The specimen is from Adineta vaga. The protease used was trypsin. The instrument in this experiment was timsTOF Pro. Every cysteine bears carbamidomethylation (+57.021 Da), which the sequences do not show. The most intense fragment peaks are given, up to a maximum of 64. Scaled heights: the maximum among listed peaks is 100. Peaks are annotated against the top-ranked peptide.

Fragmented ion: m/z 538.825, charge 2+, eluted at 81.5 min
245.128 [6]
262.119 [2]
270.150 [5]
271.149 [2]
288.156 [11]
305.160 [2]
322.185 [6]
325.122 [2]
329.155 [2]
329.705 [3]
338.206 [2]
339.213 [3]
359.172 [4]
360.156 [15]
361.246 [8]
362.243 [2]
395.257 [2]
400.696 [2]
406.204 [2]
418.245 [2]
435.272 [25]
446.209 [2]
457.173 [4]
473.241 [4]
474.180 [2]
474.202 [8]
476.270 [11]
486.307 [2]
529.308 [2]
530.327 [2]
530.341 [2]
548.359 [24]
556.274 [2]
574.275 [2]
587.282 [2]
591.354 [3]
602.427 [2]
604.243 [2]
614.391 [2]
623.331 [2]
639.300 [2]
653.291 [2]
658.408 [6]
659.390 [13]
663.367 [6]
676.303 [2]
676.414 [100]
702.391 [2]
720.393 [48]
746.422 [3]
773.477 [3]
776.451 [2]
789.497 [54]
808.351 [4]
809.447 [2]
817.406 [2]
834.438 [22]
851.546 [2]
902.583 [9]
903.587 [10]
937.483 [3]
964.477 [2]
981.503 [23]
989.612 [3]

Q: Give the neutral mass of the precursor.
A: 1075.635 Da, calculated as (m/z − 1.00728) × 2.

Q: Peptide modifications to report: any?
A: Nope.

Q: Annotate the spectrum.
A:
- y2 +FR, 322.19
- y3 +L, 435.27
- y4 +I, 548.36
- y5 +Q, 676.41
- y6 +I, 789.50
- y6^2+, 395.26
- y7 +L, 902.58
- y8 +S, 989.61
- b3 +SSL, 288.16
- b5 +IQ, 529.31
- y2-NH3, 305.16
- y3-NH3, 418.25
- y4-H2O, 530.34
- y5-NH3, 659.39
- y8-H2O^2+, 486.31
- b3-H2O, 270.15

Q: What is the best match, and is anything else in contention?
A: SSLIQILFR (high, 98%)

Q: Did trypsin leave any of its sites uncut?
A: None.